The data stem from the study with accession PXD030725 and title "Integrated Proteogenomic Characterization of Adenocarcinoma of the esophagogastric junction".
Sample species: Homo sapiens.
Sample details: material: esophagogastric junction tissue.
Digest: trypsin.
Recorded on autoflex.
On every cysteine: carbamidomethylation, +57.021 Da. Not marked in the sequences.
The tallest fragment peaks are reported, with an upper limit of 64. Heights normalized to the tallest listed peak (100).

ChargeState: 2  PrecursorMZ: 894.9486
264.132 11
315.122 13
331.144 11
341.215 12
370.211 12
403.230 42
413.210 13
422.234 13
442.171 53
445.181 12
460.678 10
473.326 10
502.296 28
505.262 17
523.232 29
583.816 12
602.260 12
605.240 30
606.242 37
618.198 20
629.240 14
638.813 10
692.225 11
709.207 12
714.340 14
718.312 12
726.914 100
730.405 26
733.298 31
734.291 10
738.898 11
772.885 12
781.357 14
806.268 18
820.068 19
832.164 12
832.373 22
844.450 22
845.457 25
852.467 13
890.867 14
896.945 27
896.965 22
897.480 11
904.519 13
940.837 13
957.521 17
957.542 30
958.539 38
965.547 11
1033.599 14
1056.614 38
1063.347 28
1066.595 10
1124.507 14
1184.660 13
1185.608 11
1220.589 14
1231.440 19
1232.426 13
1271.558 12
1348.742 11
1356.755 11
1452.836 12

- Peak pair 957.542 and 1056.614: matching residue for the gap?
  Gap: 99.072 | Match: valine (V) | Residue mass: 99.068

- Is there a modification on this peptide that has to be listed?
  Yes. The peptide carries the following: cyclisation to pyroglutamate on the N-terminus.

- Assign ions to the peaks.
  331.14,internal-AMQ
403.23,y3
442.17,b4
502.30,y4
605.24,b5
730.41,y6
733.30,b6
832.37,b7
844.45,y7
957.54,y8
1056.61,y9
1184.66,y10

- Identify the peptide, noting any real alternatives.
  1. [Gln->pyro-Glu]-QAMQYQVLNEVVIDR	99%